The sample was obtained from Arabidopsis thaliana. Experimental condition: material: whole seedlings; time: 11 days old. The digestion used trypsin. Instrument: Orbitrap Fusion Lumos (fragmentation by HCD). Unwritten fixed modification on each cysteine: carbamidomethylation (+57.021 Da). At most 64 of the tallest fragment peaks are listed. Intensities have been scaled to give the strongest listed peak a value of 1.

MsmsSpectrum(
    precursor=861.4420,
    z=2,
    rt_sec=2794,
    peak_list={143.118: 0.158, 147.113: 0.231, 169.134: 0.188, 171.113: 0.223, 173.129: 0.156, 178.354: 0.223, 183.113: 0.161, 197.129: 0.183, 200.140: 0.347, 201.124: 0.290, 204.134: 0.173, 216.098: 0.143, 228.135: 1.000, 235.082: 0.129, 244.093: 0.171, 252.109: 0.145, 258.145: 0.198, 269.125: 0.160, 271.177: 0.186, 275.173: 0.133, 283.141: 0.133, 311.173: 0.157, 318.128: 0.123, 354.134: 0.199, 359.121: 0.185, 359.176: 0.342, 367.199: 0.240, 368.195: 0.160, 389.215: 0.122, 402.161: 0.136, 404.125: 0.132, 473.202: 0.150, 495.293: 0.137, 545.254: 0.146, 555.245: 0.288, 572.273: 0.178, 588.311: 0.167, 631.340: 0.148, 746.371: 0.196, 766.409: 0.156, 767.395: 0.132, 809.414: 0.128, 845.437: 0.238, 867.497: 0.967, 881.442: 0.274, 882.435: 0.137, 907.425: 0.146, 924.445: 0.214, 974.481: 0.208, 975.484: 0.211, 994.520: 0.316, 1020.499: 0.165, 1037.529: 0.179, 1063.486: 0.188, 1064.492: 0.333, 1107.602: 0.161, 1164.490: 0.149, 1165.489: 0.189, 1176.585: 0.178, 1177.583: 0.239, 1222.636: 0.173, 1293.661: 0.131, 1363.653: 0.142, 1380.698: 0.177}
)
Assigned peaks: none
Potential peptides: unassigned